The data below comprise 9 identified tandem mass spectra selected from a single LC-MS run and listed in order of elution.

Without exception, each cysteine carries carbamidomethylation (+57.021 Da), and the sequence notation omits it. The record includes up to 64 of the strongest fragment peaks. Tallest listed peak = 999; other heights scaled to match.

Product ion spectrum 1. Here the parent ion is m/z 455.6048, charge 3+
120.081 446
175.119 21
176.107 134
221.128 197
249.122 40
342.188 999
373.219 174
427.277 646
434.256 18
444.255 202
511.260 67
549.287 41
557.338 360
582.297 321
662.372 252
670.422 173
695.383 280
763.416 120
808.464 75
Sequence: REPQALILAPTR (prob. 99%)
Backbone bonds with an ion: 7 of 11 | Protein: ATP-dependent RNA helicase DeaD (deaD, Q88LR1) | Protein positions: 73-84 | Species: Pseudomonas putida
Marked peaks:
120.081 446 unassigned
175.119 21 y1
176.107 134 unassigned
221.128 197 unassigned
249.122 40 unassigned
342.188 999 unassigned
373.219 174 y3
427.277 646 unassigned
434.256 18 unassigned
444.255 202 y4
511.260 67 b4
549.287 41 unassigned
557.338 360 y5
582.297 321 b5
662.372 252 unassigned
670.422 173 y6
695.383 280 b6
763.416 120 unassigned
808.464 75 b7
Probably co-isolated: FTLDTSVK, charge 2, m/z 455.75; its peaks: b2 249.122, y4 434.256, y5 549.287, y6 662.372, y7 763.416

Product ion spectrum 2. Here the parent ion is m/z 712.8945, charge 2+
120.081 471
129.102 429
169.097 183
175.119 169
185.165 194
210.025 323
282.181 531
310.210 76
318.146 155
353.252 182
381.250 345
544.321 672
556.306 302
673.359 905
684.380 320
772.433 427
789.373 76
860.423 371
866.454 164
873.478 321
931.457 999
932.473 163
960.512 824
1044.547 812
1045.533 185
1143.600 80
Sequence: APLVIAADGANSAVR (prob. 99%)
Backbone bonds with an ion: 6 of 14 | Protein: Oxidoreductase involved in anerobic synthesis of ubiquinone, FAD/NAD(P)-binding domain (visC, Q88CI4) | Protein positions: 159-173 | Species: Pseudomonas putida
Marked peaks:
120.081 471 unassigned
129.102 429 unassigned
169.097 183 b2
175.119 169 y1
185.165 194 unassigned
210.025 323 unassigned
282.181 531 b3
310.210 76 int. PLV
318.146 155 unassigned
353.252 182 a4
381.250 345 b4
544.321 672 unassigned
556.306 302 unassigned
673.359 905 unassigned
684.380 320 unassigned
772.433 427 unassigned
789.373 76 unassigned
860.423 371 y9
866.454 164 unassigned
873.478 321 unassigned
931.457 999 y10
932.473 163 unassigned
960.512 824 unassigned
1044.547 812 y11
1045.533 185 unassigned
1143.600 80 unassigned

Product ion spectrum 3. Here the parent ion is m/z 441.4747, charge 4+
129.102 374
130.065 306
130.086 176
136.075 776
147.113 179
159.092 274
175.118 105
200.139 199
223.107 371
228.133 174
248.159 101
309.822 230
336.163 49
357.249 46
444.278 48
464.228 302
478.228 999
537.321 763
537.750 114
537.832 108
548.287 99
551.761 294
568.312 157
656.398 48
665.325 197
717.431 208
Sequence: RNEDRFHFINWTK (prob. 99%)
Backbone bonds with an ion: 7 of 12 | Protein: aconitate hydratase (acnA-II, Q88KF4) | Protein positions: 144-156 | Species: Pseudomonas putida
Marked peaks:
129.102 374 y1-H2O
130.065 306 unassigned
130.086 176 y1-NH3
136.075 776 unassigned
147.113 179 y1
159.092 274 immonium W
175.118 105 unassigned
200.139 199 unassigned
223.107 371 unassigned
228.133 174 unassigned
248.159 101 y2
309.822 230 unassigned
336.163 49 b5^2+
357.249 46 unassigned
444.278 48 unassigned
464.228 302 unassigned
478.228 999 b7^2+
537.321 763 unassigned
537.750 114 unassigned
537.832 108 unassigned
548.287 99 y4
551.761 294 b8^2+
568.312 157 unassigned
656.398 48 unassigned
665.325 197 b10^2+
717.431 208 unassigned

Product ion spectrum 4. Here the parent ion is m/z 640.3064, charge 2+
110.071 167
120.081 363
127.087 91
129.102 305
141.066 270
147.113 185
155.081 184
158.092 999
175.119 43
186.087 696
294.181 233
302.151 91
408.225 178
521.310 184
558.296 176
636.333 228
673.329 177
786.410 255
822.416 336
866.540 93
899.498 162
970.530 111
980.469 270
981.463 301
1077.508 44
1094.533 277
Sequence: NANGTWDLNFK (prob. 99%)
Backbone bonds with an ion: 8 of 10 | Protein: Dehydrogenase (PP_1663, Q88MB1) | Protein positions: 48-58 | Species: Pseudomonas putida
Marked peaks:
110.071 167 unassigned
120.081 363 immonium F
127.087 91 unassigned
129.102 305 y1-H2O
141.066 270 unassigned
147.113 185 y1
155.081 184 unassigned
158.092 999 a2
175.119 43 unassigned
186.087 696 b2
294.181 233 y2
302.151 91 unassigned
408.225 178 y3
521.310 184 y4
558.296 176 unassigned
636.333 228 y5
673.329 177 unassigned
786.410 255 unassigned
822.416 336 y6
866.540 93 unassigned
899.498 162 unassigned
970.530 111 unassigned
980.469 270 y8
981.463 301 y8 13C
1077.508 44 y9-NH3
1094.533 277 y9

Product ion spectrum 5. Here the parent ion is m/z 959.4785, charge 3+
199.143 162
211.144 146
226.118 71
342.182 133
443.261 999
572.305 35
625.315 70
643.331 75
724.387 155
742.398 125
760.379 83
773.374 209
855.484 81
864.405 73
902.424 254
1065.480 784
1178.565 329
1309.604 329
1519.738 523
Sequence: VVIDESVIEGTSQPLMIYENSEPQAK (prob. 90%)
Backbone bonds with an ion: 12 of 25 | Protein: ATP-dependent Clp protease ATP-binding subunit ClpX (clpX, Q88KI9) | Protein positions: 412-437 | Species: Pseudomonas putida
Marked peaks:
199.143 162 b2
211.144 146 int. PL
226.118 71 int. QP
342.182 133 int. PLM
443.261 999 y4
572.305 35 y5
625.315 70 b6-H2O
643.331 75 b6
724.387 155 b7-H2O
742.398 125 b7
760.379 83 y13^2+
773.374 209 y7
855.484 81 b8
864.405 73 unassigned
902.424 254 y8
1065.480 784 y9
1178.565 329 y10
1309.604 329 y11
1519.738 523 y13

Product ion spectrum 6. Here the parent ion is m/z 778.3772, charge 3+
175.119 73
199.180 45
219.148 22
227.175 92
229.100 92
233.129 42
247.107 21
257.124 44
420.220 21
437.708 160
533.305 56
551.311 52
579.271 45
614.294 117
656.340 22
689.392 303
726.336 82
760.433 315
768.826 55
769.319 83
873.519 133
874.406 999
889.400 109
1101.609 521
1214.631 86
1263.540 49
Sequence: LLIDTTEETSGDAIPYYFER (prob. 90%)
Backbone bonds with an ion: 5 of 19 | Protein: Dipeptidase (PP_0203, Q88RC9) | Protein positions: 236-255 | Species: Pseudomonas putida
Marked peaks:
175.119 73 y1
199.180 45 a2
219.148 22 unassigned
227.175 92 b2
229.100 92 unassigned
233.129 42 unassigned
247.107 21 unassigned
257.124 44 unassigned
420.220 21 unassigned
437.708 160 y6^2+
533.305 56 unassigned
551.311 52 unassigned
579.271 45 unassigned
614.294 117 y4
656.340 22 unassigned
689.392 303 unassigned
726.336 82 unassigned
760.433 315 unassigned
768.826 55 unassigned
769.319 83 unassigned
873.519 133 unassigned
874.406 999 y6
889.400 109 y15^2+
1101.609 521 unassigned
1214.631 86 unassigned
1263.540 49 unassigned

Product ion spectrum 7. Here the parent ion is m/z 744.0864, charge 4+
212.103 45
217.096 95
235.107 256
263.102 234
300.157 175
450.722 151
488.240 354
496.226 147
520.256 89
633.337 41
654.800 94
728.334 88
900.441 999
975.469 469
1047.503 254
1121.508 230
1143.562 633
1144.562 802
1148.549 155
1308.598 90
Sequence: FDTSKLEAGGDYSFFCTFPGHISMMK (prob. 90%)
Backbone bonds with an ion: 8 of 25 | Protein: Azurin (PP_4870, Q88DF5) | Protein positions: 118-143 | Species: Pseudomonas putida
Marked peaks:
212.103 45 unassigned
217.096 95 unassigned
235.107 256 a2
263.102 234 b2
300.157 175 unassigned
450.722 151 y8^2+
488.240 354 unassigned
496.226 147 y4
520.256 89 unassigned
633.337 41 unassigned
654.800 94 y11^2+
728.334 88 y12^2+
900.441 999 y8
975.469 469 unassigned
1047.503 254 y9
1121.508 230 b11
1143.562 633 unassigned
1144.562 802 unassigned
1148.549 155 y10
1308.598 90 y11

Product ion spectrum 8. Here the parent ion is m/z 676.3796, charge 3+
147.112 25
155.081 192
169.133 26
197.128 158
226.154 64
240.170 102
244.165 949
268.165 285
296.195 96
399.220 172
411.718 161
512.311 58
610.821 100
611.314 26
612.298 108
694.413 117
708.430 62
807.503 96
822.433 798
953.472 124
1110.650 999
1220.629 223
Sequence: LGVEIPVVPGIMPITNYSK (prob. 90%)
Backbone bonds with an ion: 8 of 18 | Protein: Methylenetetrahydrofolate reductase (metF, Q88D51) | Protein positions: 202-220 | Species: Pseudomonas putida
Marked peaks:
147.112 25 y1
155.081 192 unassigned
169.133 26 unassigned
197.128 158 unassigned
226.154 64 unassigned
240.170 102 unassigned
244.165 949 unassigned
268.165 285 int. PGI
296.195 96 int. PVV
399.220 172 b4
411.718 161 y7^2+
512.311 58 b5
610.821 100 y11^2+
611.314 26 unassigned
612.298 108 y5
694.413 117 unassigned
708.430 62 b7
807.503 96 b8
822.433 798 y7
953.472 124 y8
1110.650 999 unassigned
1220.629 223 y11

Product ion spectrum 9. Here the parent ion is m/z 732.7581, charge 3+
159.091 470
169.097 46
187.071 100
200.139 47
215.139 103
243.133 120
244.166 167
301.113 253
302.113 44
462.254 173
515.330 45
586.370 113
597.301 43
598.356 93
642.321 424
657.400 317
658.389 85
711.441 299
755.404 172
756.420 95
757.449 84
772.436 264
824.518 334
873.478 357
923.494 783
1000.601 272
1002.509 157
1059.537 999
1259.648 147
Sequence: VDKAAILLLSLGETDAAQVLR (prob. 99%)
Backbone bonds with an ion: 11 of 20 | Protein: Flagellar motor switch protein FliG (fliG, Q88ET5) | Protein positions: 14-34 | Species: Pseudomonas putida
Marked peaks:
159.091 470 unassigned
169.097 46 unassigned
187.071 100 int. GE
200.139 47 int. KA
215.139 103 unassigned
243.133 120 unassigned
244.166 167 unassigned
301.113 253 unassigned
302.113 44 unassigned
462.254 173 unassigned
515.330 45 y4
586.370 113 y5
597.301 43 unassigned
598.356 93 b6
642.321 424 unassigned
657.400 317 y6
658.389 85 unassigned
711.441 299 b7
755.404 172 y7-NH3
756.420 95 unassigned
757.449 84 unassigned
772.436 264 y7
824.518 334 b8
873.478 357 y8
923.494 783 unassigned
1000.601 272 unassigned
1002.509 157 y9
1059.537 999 y10
1259.648 147 y12

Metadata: organism=Pseudomonas putida KT2440. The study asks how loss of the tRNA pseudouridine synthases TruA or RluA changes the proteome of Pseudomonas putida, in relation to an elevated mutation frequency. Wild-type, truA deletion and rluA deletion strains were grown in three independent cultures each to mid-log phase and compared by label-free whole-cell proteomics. Sample conditions: strain: PaW85 (KT2440 isogenic); material: whole cells; genotype: truA deletion; medium: M9 glucose + casamino acids; time: mid-log phase. Digestion of the proteins employed trypsin. The mass spectrometer was LTQ Orbitrap XL.